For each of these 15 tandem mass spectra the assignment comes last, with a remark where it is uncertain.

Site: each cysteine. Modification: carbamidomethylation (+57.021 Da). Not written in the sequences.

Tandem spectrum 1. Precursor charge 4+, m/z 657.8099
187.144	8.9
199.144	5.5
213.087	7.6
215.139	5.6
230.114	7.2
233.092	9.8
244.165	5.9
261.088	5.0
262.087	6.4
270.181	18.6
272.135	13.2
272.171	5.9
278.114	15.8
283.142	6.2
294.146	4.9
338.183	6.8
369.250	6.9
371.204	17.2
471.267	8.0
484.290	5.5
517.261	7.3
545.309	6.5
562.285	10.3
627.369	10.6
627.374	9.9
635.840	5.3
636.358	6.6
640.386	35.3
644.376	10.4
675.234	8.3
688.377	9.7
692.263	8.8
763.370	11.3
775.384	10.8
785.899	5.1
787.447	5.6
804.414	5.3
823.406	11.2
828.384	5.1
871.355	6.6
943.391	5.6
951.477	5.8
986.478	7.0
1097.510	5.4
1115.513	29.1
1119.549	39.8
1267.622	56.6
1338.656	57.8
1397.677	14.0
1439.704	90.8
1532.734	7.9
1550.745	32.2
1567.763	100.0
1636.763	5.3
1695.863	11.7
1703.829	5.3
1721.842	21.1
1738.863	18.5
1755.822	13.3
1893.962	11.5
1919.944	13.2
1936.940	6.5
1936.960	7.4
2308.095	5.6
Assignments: {"471.27": "y4", "627.37": "y5 +R", "517.26": "y8++ +QYD", "1267.62": "y10 +FS", "1338.66": "y11 +A", "1439.70": "y12 +T", "1567.76": "y13 +Q", "1738.86": "y14 +K(+43.01)", "1936.96": "y16 +PT", "278.11": "b2 +YN", "692.26": "b6", "1550.75": "y13-NH3", "775.38": "y13-H2O++", "1721.84": "y14-NH3", "1919.94": "y16-NH3", "261.09": "b2-NH3", "675.23": "b6-NH3", "230.11": "internal-QT", "272.14": "internal-DR"}
ID: YNANDNPTK(+43.01)QTAFSQYDRPQAR
ID confidence: 35%
Lower-ranked matches: none in contention

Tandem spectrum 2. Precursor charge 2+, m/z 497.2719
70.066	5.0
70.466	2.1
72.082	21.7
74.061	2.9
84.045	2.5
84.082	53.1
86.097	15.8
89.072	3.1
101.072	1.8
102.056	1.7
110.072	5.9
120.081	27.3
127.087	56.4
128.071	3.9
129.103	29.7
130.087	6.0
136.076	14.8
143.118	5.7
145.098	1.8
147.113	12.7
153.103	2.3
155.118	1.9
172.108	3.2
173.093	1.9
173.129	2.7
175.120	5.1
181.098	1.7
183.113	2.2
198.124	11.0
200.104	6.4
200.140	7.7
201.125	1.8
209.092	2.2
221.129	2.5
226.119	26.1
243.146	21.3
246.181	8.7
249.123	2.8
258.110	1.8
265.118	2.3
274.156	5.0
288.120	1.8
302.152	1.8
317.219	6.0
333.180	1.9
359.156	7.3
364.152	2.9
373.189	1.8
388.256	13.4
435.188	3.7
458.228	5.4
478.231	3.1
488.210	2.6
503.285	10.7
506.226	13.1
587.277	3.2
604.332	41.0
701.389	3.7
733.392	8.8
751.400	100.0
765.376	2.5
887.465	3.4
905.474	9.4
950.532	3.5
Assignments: none
ID: unassigned

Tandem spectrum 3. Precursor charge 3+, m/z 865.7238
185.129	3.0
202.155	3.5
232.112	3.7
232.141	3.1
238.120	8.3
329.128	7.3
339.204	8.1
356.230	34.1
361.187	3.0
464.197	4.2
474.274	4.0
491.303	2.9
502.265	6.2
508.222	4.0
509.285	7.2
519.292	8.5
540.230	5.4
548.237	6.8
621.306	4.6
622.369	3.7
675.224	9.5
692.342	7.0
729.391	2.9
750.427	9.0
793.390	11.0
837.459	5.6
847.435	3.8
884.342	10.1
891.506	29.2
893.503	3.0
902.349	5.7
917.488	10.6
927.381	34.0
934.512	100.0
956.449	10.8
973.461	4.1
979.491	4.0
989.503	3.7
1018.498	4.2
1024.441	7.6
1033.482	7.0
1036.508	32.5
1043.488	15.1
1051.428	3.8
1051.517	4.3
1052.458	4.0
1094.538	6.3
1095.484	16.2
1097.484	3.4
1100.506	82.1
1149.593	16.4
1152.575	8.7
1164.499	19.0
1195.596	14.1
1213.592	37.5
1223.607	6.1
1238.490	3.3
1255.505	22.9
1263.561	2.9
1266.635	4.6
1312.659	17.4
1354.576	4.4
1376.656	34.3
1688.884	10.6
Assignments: {"891.51": "y8", "1051.52": "y9 +C", "1152.58": "y10 +T", "1223.61": "y11 +A", "540.23": "b4", "927.38": "b7 +CLN", "464.20": "b7++", "1024.44": "b8 +P", "1018.50": "y18-H2O++"}
ID: LCEHCLNPSCVATCPSGAIYKR picked at isotope +2
ID confidence: 65%
Lower-ranked matches: none in contention

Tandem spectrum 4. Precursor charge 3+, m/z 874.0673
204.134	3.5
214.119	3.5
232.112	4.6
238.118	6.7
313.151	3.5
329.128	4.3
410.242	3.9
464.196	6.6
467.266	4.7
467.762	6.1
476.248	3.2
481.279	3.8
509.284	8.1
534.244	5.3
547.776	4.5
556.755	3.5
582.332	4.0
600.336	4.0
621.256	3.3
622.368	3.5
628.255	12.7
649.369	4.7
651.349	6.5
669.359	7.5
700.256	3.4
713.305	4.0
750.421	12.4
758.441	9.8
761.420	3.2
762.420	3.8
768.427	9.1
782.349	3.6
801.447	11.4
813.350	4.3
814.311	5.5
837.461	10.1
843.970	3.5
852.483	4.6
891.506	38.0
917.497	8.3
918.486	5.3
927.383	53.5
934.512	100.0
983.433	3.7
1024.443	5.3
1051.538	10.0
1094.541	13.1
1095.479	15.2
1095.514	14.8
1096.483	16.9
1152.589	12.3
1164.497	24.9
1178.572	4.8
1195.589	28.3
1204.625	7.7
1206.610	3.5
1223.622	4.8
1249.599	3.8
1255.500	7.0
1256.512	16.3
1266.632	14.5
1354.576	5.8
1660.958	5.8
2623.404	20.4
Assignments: {"509.28": "y3 +YK(+43.01)R", "622.37": "y4 +I", "750.42": "y6 +GA", "837.46": "y7 +S", "934.51": "y8 +P", "467.76": "y8++", "1094.54": "y9 +C", "547.78": "y9++", "1195.59": "y10 +T", "1266.63": "y11 +A", "700.26": "b5", "813.35": "b6 +L", "927.38": "b7 +N", "464.20": "b7++", "1024.44": "b8 +P", "1095.48": "b9 +A", "1255.50": "b10 +C", "628.26": "b10++", "1354.58": "b11 +V", "713.31": "b12++ +A", "917.50": "y8-NH3", "1178.57": "y10-NH3", "1249.60": "y11-NH3", "313.15": "internal-PSGA", "329.13": "internal-PAC", "1096.48": "b9 iso1"}
ID: LCEHCLNPACVATCPSGAIYK(+43.01)R
ID confidence: 90%
Lower-ranked matches: none in contention
PTMs: carbamylation on K21
Precursor mass error: -0.5 ppm
Matched intensity: 55%

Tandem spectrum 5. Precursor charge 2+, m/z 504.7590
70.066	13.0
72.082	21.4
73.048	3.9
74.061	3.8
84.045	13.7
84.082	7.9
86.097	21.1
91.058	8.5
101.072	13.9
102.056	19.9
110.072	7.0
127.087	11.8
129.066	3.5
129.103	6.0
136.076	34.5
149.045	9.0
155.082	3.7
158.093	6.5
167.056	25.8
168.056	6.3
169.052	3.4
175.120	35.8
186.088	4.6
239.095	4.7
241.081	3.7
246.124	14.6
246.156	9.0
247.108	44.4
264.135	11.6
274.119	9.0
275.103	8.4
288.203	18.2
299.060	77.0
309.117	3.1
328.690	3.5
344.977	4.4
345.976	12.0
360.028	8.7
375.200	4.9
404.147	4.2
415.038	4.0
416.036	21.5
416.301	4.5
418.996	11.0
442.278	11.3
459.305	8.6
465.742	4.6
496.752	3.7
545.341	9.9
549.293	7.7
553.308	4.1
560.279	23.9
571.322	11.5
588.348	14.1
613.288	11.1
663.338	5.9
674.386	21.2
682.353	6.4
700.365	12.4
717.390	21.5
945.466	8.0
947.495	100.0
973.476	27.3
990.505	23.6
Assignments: {"175.12": "y1 +R", "288.20": "y2 +I", "459.31": "y3 +K(+43.01)", "588.35": "y4 +E", "717.39": "y5 +E", "158.09": "y1-NH3", "442.28": "y3-NH3", "571.32": "y4-NH3", "700.37": "y5-NH3", "274.12": "b2-H2O", "275.10": "b2-NH3", "404.15": "b3-NH3", "101.07": "a1", "264.14": "a2", "84.05": "Imm-E-H2O", "86.10": "Imm-L/I", "102.06": "Imm-E", "136.08": "Imm-Y"}
ID: QYEEK(+43.01)IR
ID confidence: 90%
Lower-ranked matches: none in contention
PTMs: carbamylation on K5
Precursor mass error: -0.2 ppm
Matched intensity: 31%

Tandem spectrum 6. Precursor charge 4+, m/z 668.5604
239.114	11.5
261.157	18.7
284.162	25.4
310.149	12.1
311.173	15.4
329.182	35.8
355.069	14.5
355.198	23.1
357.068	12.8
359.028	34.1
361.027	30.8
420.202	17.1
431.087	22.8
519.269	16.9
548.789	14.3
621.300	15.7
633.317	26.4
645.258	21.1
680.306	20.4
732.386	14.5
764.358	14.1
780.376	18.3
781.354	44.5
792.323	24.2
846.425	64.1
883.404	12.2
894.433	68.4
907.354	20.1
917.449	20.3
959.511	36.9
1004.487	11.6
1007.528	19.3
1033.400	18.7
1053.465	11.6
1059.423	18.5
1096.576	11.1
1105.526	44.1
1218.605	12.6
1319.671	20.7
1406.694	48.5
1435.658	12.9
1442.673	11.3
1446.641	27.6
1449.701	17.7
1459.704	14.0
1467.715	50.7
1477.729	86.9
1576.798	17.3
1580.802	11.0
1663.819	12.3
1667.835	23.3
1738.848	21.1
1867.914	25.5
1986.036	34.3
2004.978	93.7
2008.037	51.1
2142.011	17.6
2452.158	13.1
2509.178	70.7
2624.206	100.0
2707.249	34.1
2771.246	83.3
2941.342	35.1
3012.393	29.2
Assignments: {"261.16": "y2 +NK", "780.38": "y7", "917.45": "y8 +H", "1004.49": "y9 +S", "1105.53": "y10 +T", "1218.61": "y11 +I", "1319.67": "y12 +T", "1406.69": "y13 +S", "1477.73": "y14 +A", "1576.80": "y15 +V", "1663.82": "y16 +S", "239.11": "b2 +TH", "310.15": "b3 +A", "645.26": "b6 +PVD(+23.96)", "792.32": "b7 +F", "907.35": "b8 +D", "1459.70": "y14-H2O"}
ID: THAPVDFDTSVASTITSHDAGYINK plus an aluminium ion in place of three protons (+23.958 Da), site not determined
ID confidence: 90%
Lower-ranked matches: none in contention

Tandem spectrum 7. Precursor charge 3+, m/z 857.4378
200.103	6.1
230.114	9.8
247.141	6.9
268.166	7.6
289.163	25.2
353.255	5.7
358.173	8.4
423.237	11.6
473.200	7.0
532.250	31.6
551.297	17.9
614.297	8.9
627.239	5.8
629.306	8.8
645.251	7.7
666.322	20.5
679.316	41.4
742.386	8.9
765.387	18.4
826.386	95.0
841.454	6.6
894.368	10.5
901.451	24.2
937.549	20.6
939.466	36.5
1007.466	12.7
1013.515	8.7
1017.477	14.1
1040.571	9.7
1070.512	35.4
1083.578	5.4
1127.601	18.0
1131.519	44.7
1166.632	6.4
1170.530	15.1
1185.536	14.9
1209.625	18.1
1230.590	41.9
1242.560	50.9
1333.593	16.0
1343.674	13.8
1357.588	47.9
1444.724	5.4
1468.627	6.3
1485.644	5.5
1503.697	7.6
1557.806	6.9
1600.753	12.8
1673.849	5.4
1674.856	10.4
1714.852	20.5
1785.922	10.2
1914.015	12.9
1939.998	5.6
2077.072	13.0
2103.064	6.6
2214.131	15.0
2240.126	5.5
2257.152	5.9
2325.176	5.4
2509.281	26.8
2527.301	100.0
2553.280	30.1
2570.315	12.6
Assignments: {"423.24": "y3 +TFR", "551.30": "y4 +Q", "666.32": "y5 +D", "765.39": "y6 +V", "1017.48": "y8 +DH", "1131.52": "y9 +N", "1230.59": "y10 +V", "1343.67": "y11 +I", "1444.72": "y12 +T", "1557.81": "y13 +L", "1785.92": "y15 +LD", "2257.15": "y18 +HYK(+43.01)", "614.30": "b5", "1013.52": "b8 +K(+43.01)LD", "1940.00": "y16-NH3", "2103.06": "y17-NH3", "2240.13": "y18-NH3", "1209.63": "b10-H2O", "2570.32": "precursor"}
ID: IAEHYK(+43.01)LDLTIVNDHVDQTFR
ID confidence: 85%
Lower-ranked matches: none in contention
PTMs: carbamylation on K6
Precursor mass error: -0.4 ppm
Matched intensity: 24%

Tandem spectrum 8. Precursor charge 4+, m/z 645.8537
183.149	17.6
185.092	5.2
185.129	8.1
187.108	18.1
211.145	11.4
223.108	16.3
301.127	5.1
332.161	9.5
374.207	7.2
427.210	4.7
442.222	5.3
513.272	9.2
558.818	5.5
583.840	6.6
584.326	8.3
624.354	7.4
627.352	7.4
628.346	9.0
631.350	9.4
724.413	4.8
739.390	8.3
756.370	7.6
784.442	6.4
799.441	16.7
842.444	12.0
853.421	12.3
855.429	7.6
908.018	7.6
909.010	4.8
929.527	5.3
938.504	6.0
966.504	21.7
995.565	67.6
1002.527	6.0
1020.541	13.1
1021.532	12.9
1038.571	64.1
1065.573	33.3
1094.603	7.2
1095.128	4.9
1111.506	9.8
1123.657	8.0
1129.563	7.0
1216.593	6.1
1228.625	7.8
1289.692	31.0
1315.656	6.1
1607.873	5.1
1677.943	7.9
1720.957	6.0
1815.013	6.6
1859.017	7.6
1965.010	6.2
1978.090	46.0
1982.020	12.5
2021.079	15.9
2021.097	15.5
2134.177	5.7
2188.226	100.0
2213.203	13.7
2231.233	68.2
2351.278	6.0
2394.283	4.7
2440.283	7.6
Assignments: {"513.27": "y5", "584.33": "y6 +A", "799.44": "y8 +SK", "995.57": "y10 +PV", "583.84": "y11++ +K(+43.01)", "1607.87": "y15", "1720.96": "y16 +I", "929.53": "y17++ +H", "2021.10": "y18 +Y", "2134.18": "y19 +I", "2231.23": "y20 +P", "2394.28": "y21 +Y", "187.11": "b2 +VS", "1315.66": "b11", "624.35": "y12-H2O++", "1002.53": "y18-NH3++", "2213.20": "y20-H2O", "332.16": "b3-H2O", "374.21": "internal-YPI"}
ID: VSYPIYHIDNIVK(+43.01)PVSKAGHATK
ID confidence: 40%
Lower-ranked matches: VSYPIYHIDNIVKPVSK(+43.01)AGHATK, probability 40%
The doubt is over which residue is modified.

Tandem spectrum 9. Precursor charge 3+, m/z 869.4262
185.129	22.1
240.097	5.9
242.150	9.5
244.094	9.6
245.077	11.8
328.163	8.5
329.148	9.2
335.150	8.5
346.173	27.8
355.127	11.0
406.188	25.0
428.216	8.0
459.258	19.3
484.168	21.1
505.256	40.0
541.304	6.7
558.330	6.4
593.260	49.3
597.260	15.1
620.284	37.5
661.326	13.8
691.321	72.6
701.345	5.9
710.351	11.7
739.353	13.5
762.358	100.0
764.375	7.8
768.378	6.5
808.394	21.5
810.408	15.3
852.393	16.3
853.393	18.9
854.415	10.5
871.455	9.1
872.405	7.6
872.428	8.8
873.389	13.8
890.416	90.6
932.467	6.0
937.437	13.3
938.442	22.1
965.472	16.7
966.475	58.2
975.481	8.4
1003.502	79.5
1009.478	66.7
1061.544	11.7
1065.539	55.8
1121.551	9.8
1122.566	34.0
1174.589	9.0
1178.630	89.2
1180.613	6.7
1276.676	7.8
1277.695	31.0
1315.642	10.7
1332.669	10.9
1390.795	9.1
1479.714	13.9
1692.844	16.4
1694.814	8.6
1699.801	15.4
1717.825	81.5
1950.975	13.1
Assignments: {"335.15": "y2 +CR", "406.19": "y3 +A", "505.26": "y4 +V", "620.28": "y5 +D", "691.32": "y6 +A", "762.36": "y7 +A", "890.42": "y8 +Q", "1003.50": "y9 +L", "1332.67": "y12 +GTK(+43.01)", "185.13": "b2 +AI", "428.22": "b5 +AGD", "701.35": "b8 +SVS", "871.46": "b10 +GL", "872.41": "y8-H2O", "873.39": "y8-NH3", "1315.64": "y12-NH3", "1717.83": "y17-H2O", "242.15": "internal-LQ", "244.09": "internal-AGD"}
ID: AIAGDSVSGLGTGGMGTK(+43.01)LQAADVACR
ID confidence: 90%
Lower-ranked matches: none in contention
PTMs: carbamylation on K18
Precursor mass error: -0.8 ppm
Matched intensity: 43%

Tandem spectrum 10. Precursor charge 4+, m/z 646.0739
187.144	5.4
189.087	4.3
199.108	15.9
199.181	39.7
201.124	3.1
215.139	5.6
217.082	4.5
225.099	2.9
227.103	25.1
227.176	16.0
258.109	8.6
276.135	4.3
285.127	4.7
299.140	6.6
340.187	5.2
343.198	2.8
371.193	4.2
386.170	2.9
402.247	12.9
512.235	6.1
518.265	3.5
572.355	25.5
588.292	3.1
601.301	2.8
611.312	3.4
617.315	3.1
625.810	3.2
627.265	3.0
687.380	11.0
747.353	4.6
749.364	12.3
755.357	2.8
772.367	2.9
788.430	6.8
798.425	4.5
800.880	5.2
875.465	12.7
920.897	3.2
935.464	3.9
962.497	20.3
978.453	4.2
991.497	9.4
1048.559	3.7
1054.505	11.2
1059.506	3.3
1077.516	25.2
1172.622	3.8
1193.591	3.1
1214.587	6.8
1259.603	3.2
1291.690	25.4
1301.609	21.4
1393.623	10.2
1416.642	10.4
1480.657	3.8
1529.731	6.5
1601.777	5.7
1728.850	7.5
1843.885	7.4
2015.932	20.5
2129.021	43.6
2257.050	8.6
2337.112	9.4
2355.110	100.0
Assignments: {"402.25": "y3 +INR", "572.36": "y5 +GL", "687.38": "y6 +N(+0.98)", "788.43": "y7 +T", "875.47": "y8 +S", "962.50": "y9 +S", "1077.52": "y10 +D", "1214.59": "y11 +H", "1301.61": "y12 +S", "1416.64": "y13 +D", "1529.73": "y14 +I", "800.88": "y15++ +A", "1728.85": "y16 +K", "1843.89": "y17 +D", "2015.93": "y19 +GD", "2129.02": "y20 +L", "2355.11": "y22 +PE", "227.18": "b2 +IL", "1059.51": "y10-H2O", "2337.11": "y22-H2O", "518.27": "b10-NH3++", "1601.78": "b15-H2O", "199.18": "a2", "189.09": "internal-ST", "199.11": "internal-PE-CO", "217.08": "internal-TN(+0.98)", "225.10": "internal-SH", "227.10": "internal-PE", "340.19": "internal-LPE", "512.24": "internal-PELGD", "627.27": "internal-PELGDD"}
ID: ILPELGDDKAIDSHDSSTN(+0.98)GLINR
ID confidence: 99%
Lower-ranked matches: none in contention
PTMs: deamidation on N19
Precursor mass error: -0.1 ppm
Matched intensity: 73%

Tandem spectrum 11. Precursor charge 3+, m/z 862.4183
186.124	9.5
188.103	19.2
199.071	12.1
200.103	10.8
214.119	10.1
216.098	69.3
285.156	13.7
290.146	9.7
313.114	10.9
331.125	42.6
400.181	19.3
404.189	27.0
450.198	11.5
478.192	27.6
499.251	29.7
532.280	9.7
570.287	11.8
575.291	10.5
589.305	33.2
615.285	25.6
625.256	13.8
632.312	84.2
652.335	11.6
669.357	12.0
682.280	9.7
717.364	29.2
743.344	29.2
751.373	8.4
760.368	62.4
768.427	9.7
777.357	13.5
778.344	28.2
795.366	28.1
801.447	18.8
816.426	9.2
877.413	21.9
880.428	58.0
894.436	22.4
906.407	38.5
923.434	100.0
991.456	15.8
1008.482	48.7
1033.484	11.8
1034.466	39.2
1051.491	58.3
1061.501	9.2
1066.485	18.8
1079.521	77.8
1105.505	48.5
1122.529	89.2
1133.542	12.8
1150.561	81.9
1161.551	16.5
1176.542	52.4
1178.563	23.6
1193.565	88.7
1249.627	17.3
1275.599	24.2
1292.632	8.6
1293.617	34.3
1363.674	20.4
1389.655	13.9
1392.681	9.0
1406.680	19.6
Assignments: {"290.15": "y2 +DR", "404.19": "y3 +N", "575.29": "y4 +K(+43.01)", "632.31": "y5 +G", "760.37": "y6 +Q", "923.43": "y7 +Y", "1051.49": "y8 +Q", "1122.53": "y9 +A", "1193.57": "y10 +A", "1292.63": "y11 +V", "1406.68": "y12 +N", "216.10": "b2 +NT", "331.13": "b3 +D", "478.19": "b4 +F", "625.26": "b5 +F", "682.28": "b6 +G", "795.37": "b7 +L", "894.44": "b8 +V", "1066.49": "b10 +DG", "1293.62": "b12 +LN", "1392.68": "b13 +V", "615.29": "y5-NH3", "743.34": "y6-NH3", "906.41": "y7-NH3", "1033.48": "y8-H2O", "1034.47": "y8-NH3", "1105.51": "y9-NH3", "1176.54": "y10-NH3", "1389.66": "y12-NH3", "751.37": "y13-H2O++", "199.07": "b2-NH3", "313.11": "b3-H2O", "777.36": "b7-H2O", "778.34": "b7-NH3", "877.41": "b8-NH3", "991.46": "b9-H2O", "1161.55": "b11-H2O", "1275.60": "b12-H2O", "188.10": "a2", "450.20": "a4", "186.12": "internal-NV-CO", "200.10": "internal-AQ", "214.12": "internal-NV", "285.16": "internal-GLN", "400.18": "internal-DGLN"}
ID: NTDFFGLVDGLNVAAQYQGK(+43.01)NDR
ID confidence: 90%
Lower-ranked matches: none in contention
PTMs: carbamylation on K20
Precursor mass error: +0.9 ppm
Matched intensity: 72%

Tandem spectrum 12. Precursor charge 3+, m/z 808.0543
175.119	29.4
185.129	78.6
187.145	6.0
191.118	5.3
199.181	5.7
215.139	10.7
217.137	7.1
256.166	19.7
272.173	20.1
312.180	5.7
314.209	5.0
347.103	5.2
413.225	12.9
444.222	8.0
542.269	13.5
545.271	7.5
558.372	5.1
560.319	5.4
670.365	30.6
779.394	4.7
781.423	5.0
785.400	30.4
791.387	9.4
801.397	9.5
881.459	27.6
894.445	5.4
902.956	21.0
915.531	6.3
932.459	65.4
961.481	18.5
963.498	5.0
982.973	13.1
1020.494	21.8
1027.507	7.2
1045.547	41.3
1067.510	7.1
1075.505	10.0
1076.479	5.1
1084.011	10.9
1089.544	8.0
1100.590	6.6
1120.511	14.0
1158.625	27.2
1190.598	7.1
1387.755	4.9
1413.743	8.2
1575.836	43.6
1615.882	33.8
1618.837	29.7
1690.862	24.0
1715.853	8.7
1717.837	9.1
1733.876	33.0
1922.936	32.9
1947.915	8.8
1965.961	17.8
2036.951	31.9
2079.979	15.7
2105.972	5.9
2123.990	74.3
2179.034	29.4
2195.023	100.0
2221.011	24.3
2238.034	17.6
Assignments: {"175.12": "y1 +R", "312.18": "y2 +H", "413.23": "y3 +T", "542.27": "y4 +E", "670.37": "y5 +K", "785.40": "y6 +D", "932.46": "y7 +F", "1045.55": "y8 +I", "1158.63": "y9 +L", "781.42": "y12++ +MTK(+43.01)", "1618.84": "y13 +G", "1733.88": "y14 +D", "902.96": "y15++ +A", "982.97": "y16++ +C", "2079.98": "y17 +D", "1084.01": "y18++ +S", "2238.03": "y19 +A", "185.13": "b2 +AI", "256.17": "b3 +A", "1413.74": "y11-NH3", "1715.85": "y14-H2O", "894.45": "y15-NH3++", "1947.92": "y16-NH3", "2221.01": "y19-NH3", "347.10": "internal-DCA"}
ID: AIASDCADGMTK(+43.01)LIFDKETHR
ID confidence: 85%
Lower-ranked matches: none in contention
PTMs: carbamylation on K12
Precursor mass error: -0.3 ppm
Matched intensity: 46%

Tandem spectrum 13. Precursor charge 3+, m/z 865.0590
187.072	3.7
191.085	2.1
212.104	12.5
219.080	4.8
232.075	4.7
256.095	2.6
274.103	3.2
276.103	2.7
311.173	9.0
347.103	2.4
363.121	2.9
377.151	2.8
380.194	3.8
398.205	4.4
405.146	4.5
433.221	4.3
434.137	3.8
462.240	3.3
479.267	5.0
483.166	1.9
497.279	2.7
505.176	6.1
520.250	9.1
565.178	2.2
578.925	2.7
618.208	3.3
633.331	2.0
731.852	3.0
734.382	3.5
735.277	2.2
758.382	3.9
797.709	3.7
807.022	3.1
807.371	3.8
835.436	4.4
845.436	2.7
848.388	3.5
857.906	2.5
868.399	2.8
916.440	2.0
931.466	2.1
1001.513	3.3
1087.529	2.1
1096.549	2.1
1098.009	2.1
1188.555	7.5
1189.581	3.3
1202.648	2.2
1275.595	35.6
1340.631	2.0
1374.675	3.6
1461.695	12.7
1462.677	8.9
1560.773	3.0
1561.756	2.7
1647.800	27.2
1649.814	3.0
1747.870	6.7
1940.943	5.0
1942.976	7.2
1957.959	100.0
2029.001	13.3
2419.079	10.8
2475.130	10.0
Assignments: {"433.22": "y5", "520.25": "y6 +S", "633.33": "y7 +I", "734.38": "y8 +T", "835.44": "y9 +T", "1087.53": "y11 +S(+27.99)H", "1188.56": "y12 +T", "1275.60": "y13 +S", "1374.68": "y14 +V", "1461.70": "y15 +S", "1560.77": "y16 +V", "1647.80": "y17 +S", "1957.96": "y20 +PNV", "2029.00": "y21 +A", "219.08": "b2 +MS", "276.10": "b3 +G", "405.15": "b4 +E", "565.18": "b5 +C", "2419.08": "b25", "1940.94": "y20-NH3", "618.21": "b6-H2O", "191.09": "a2", "377.15": "a4", "187.07": "internal-GE", "212.10": "internal-PN", "232.08": "internal-CA", "256.10": "internal-SGE-H2O", "274.10": "internal-SGE", "311.17": "internal-PNV", "347.10": "internal-GEC", "398.21": "internal-PNVS", "434.14": "internal-SGEC"}
ID: MSGECAPNVSVSVSTS(+27.99)HTTISGGGSR
ID confidence: 75%
Lower-ranked matches: MSGECAPNVSVSVST(+27.99)SHTTISGGGSR, probability 5%
The doubt is over which residue is modified.

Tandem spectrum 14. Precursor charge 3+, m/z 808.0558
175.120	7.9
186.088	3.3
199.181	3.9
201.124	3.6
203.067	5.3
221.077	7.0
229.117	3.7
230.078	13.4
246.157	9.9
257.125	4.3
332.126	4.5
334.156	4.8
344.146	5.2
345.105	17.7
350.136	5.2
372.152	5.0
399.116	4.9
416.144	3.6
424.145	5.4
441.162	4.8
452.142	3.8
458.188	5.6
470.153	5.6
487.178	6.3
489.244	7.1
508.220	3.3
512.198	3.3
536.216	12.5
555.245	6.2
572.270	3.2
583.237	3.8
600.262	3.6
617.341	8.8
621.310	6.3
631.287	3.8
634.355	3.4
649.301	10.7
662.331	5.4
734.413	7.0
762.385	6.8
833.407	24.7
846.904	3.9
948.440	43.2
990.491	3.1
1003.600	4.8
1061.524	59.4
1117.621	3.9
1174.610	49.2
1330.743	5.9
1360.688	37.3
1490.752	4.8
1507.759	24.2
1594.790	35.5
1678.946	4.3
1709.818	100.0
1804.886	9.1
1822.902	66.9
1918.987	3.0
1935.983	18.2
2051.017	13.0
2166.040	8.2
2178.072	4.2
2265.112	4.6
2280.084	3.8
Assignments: {"175.12": "y1 +R", "246.16": "y2 +A", "489.24": "y4 +NE", "617.34": "y5 +K", "833.41": "y7 +SE", "948.44": "y8 +D", "1061.52": "y9 +L", "1174.61": "y10 +L", "1360.69": "y11 +W", "1507.76": "y12 +F", "1594.79": "y13 +S", "1709.82": "y14 +N(+0.98)", "1822.90": "y15 +L", "1935.98": "y16 +L", "2051.02": "y17 +D", "2166.04": "y18 +D", "2280.08": "y19 +N", "257.13": "b3 +AAN", "372.15": "b4 +D", "487.18": "b5 +D", "600.26": "b6 +L", "846.90": "y14-NH3++", "1804.89": "y15-H2O", "470.15": "b5-NH3", "583.24": "b6-NH3", "572.27": "a6", "186.09": "internal-AN", "201.12": "internal-DL-CO", "203.07": "internal-N(+0.98)S", "229.12": "internal-DL", "230.08": "internal-ND", "332.13": "internal-N(+0.98)SF-H2O", "334.16": "internal-FW", "344.15": "internal-DDL", "345.11": "internal-NDD", "350.14": "internal-N(+0.98)SF", "416.14": "internal-ANDD", "458.19": "internal-NDDL", "536.22": "internal-N(+0.98)SFW"}
ID: AANDDLLN(+0.98)SFWLLDSEKNEAR
ID confidence: 99%
Lower-ranked matches: none in contention
PTMs: deamidation on N8
Precursor mass error: +0.3 ppm
Matched intensity: 84%

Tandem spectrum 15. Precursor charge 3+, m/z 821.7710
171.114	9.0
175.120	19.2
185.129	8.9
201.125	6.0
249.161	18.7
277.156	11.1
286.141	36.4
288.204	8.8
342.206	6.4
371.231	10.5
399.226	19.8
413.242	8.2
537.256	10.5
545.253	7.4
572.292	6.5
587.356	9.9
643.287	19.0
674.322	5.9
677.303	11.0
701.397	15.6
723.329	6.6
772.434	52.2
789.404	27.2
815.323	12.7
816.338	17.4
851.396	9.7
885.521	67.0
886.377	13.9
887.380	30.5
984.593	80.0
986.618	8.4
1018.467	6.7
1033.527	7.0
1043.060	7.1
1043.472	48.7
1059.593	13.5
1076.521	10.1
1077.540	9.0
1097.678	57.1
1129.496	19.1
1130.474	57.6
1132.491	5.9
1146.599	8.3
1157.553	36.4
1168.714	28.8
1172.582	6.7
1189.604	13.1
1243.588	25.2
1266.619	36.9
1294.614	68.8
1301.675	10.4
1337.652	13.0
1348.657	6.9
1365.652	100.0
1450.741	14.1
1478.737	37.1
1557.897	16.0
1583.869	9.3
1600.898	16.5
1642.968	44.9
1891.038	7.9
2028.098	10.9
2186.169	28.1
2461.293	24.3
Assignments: {"175.12": "y1 +R", "587.36": "y5", "701.40": "y6 +N", "772.43": "y7 +A", "885.52": "y8 +I", "984.59": "y9 +V", "1097.68": "y10 +I", "1168.71": "y11 +A", "1891.04": "y17", "2028.10": "y18 +H", "1043.06": "y19++ +G", "2186.17": "y20 +T", "277.16": "b2 +IY", "572.29": "b5 +TGH", "1157.55": "b10", "1294.61": "b11 +H", "1365.65": "b12 +A", "1478.74": "b13 +I", "789.40": "b14++ +V", "674.32": "b12-H2O++", "249.16": "a2", "1266.62": "a11", "1337.65": "a12", "1450.74": "a13", "171.11": "internal-GL", "185.13": "internal-AI", "342.21": "internal-ILD", "413.24": "internal-GLIE"}
ID: IYTGHEILDDHAIVIANGLIER picked at isotope +1
ID confidence: 99%
Lower-ranked matches: none in contention
PTMs: none
Matched intensity: 57%

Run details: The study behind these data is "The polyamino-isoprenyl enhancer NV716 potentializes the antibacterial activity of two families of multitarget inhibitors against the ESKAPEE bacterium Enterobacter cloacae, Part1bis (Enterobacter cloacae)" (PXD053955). Material from Enterobacter cloacae was analysed. The proteins had been digested by trypsin. Instrument | Q Exactive Plus. Charge deconvolution was applied to those fragments whose charge was readable.